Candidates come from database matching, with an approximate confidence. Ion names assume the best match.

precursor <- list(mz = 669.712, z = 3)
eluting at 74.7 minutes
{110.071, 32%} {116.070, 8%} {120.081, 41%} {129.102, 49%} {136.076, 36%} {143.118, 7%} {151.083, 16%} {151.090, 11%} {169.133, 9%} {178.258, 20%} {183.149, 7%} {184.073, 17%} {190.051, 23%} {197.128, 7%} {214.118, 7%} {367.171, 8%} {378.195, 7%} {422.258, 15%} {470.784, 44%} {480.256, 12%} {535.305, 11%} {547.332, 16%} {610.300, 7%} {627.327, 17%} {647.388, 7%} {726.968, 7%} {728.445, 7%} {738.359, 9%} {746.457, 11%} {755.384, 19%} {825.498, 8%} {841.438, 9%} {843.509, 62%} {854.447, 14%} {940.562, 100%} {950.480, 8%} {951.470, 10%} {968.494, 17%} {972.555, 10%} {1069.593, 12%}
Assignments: 940.562 y8 | 843.509 y7 | 470.784 y8++ | 120.081 imm. F | 136.076 imm. Y | 110.071 imm. H | 755.384 b6 | 968.494 b8 | 627.327 b5 | 422.258 y7++ | 854.447 b7 | 480.256 b4 | 746.457 y6 | 951.470 b8-NH3 | 738.359 b6-NH3 | 169.133 int(VP-CO) | 950.480 b8-H2O | 116.070 y1 | 367.171 b3 | 610.300 b5-NH3 | 214.118 int(VN) | 647.388 y5 | 728.445 int(PVIRVY) | 197.128 int(VP) | 378.195 b6++
Likeliest peptide: QTHIFQVNVPPVIRVYP - 99%
PTMs: none | Calculated monoisotopic mass: 2006.1102 Da | Intensity explained: 70% | Backbone bonds with an ion: 11 of 16 | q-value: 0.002 | Taxon: Homo sapiens

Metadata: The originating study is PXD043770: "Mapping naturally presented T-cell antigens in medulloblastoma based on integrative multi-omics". Taxon: Homo sapiens. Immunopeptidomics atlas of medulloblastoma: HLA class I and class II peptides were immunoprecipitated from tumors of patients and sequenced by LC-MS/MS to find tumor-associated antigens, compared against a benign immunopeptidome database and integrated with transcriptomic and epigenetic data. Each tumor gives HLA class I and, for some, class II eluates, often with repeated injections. Recorded for this sample: material: brain tumor tissue; clinical group: medulloblastoma; extract: HLA class II immunoprecipitation (Tü39 and L243). Take into account that no protease digestion was applied to these peptides. Note that the data were acquired on Orbitrap Fusion Lumos with HCD fragmentation.